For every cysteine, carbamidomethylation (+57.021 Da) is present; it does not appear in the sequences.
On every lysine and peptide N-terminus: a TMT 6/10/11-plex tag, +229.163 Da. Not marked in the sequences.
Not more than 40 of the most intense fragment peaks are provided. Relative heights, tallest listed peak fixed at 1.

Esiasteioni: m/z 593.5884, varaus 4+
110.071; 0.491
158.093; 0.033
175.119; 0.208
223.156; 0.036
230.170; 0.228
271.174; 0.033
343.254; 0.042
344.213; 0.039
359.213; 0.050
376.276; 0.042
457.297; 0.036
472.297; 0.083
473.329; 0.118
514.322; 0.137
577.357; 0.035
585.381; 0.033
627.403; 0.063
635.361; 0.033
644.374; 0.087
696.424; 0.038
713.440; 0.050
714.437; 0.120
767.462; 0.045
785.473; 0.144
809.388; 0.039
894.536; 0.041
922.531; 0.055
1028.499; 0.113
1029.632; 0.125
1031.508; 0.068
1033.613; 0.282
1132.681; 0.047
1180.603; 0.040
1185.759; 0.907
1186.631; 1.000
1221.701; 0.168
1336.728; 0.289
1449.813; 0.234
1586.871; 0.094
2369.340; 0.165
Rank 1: NIGISAHIDSGKTTLTER
Reliability: very high, 99%
Formula: C96[13C]8H177N27[15N]2O33; Mass error: -1.2 ppm; Intensity explained: 42%; Bonds covered: 10 of 17; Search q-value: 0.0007; Protein: Elongation factor G, mitochondrial (GFM1, Q96RP9); Position in protein: 48-65; Observed mass: 2370.324 Da; Residues whose order the peaks leave open: S10-E17
Fragment annotation: [(175.119, "y1"), (1221.701, "y9"), (1336.728, "y10"), (1449.813, "y11"), (1586.871, "y12"), (344.213, "b1"), (457.297, "b2"), (514.322, "b3"), (627.403, "b4"), (714.437, "b5"), (785.473, "b6"), (922.531, "b7"), (158.093, "y1-NH3"), (696.424, "b5-H2O"), (767.462, "b6-H2O"), (894.536, "a7"), (110.071, "imm. H"), (230.170, "intact tag")]

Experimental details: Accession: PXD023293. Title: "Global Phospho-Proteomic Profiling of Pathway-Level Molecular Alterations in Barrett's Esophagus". Sample organism: Homo sapiens. Pilot study mapping proteome and phosphoproteome changes in Barrett's esophagus lesions versus paired adjacent normal squamous tissue and biopsies from non-Barrett's patients. Two cohorts of ten biopsies each (discovery, deeply fractionated; validation, shallow) were TMT-multiplexed, with phosphopeptide enrichment. Sample conditions: material: esophageal biopsy; multiplexed: Barrett's esophagus, paired adjacent normal and non-Barrett's control biopsies. Protease for the digest: trypsin. Which instrument? Q Exactive HF-X. Fragment m/z values are singly charged equivalents where a charge could be assigned, and as recorded otherwise.